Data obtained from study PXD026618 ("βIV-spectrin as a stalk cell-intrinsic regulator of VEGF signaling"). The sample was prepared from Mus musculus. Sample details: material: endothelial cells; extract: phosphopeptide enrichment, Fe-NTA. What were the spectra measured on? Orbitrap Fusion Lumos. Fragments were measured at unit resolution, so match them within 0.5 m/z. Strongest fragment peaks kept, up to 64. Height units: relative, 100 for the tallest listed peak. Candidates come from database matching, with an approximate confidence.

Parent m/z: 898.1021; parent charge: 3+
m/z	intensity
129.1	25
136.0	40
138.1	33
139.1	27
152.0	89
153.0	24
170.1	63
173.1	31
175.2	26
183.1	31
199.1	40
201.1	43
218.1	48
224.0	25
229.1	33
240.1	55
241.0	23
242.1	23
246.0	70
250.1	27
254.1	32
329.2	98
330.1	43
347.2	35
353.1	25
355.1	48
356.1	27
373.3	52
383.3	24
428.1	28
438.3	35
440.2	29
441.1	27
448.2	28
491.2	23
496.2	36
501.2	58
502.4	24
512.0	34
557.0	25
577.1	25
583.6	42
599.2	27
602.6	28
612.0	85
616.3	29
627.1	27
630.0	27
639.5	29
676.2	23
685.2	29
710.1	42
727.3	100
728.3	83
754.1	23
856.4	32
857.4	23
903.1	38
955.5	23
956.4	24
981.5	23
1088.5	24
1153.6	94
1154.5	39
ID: none found